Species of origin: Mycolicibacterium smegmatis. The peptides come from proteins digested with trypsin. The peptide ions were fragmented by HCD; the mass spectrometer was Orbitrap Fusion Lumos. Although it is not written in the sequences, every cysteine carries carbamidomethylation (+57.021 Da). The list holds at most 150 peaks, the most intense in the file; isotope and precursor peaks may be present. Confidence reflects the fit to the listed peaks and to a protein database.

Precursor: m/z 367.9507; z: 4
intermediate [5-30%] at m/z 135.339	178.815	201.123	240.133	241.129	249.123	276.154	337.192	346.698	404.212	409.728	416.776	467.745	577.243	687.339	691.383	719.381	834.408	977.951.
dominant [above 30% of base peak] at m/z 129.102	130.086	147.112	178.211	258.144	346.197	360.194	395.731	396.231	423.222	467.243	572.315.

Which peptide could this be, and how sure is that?
TRKGEFVDLFEK, high, 99%

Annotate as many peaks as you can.
129.102: y1-H2O
130.086: y1-NH3
147.112: y1
241.129: b2-NH3
258.144: y2-H2O
276.154: y2
360.194: b6^2+
409.728: b7^2+
423.222: y3
467.243: b8^2+
467.745: b8^2+ iso1
572.315: b5
691.383: a6
719.381: b6